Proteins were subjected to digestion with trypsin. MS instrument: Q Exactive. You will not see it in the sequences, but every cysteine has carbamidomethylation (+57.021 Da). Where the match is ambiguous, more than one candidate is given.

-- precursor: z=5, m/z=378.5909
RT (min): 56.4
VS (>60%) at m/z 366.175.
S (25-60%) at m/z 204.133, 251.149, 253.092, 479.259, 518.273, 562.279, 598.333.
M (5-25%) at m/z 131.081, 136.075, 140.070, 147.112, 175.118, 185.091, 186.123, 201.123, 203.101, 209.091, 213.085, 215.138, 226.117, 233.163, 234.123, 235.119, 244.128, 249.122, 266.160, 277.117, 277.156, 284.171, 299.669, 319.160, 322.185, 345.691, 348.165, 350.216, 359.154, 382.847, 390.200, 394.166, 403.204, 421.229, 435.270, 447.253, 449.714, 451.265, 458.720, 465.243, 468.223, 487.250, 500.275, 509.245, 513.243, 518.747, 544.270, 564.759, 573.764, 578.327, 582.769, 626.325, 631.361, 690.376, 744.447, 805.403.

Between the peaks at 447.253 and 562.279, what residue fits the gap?
The interval measures 115.026 and matches aspartate (D), residue mass 115.027.

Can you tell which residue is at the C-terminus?
Lysine (K)

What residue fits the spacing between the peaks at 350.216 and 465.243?
With a residue mass of 115.027, aspartate (D) matches the gap of 115.027.

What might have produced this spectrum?
1. VLHDLFETEDKDKDGK: 99%

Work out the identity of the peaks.
147.112 = y1+; 186.123 = y2-H2O+; 204.133 = y2+; 319.160 = y3+; 345.691 = y6++; 350.216 = b3+; 359.154 = internal-DKD; 366.175 = internal-LHD; 390.200 = internal-LFE; 403.204 = y7++; 447.253 = y4+; 458.720 = y8-H2O++; 465.243 = b4+; 479.259 = internal-LHDL; 487.250 = internal-DKDK; 509.245 = y9-H2O++; 513.243 = internal-HDLF; 544.270 = y5-H2O+; 562.279 = y5+; 573.764 = y10-H2O++; 578.327 = b5+; 582.769 = y10++; 690.376 = y6+; 805.403 = y7+

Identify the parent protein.
peptidylprolyl isomerase (MEDL_39664, A0A8S3T477), residues 139 to 154.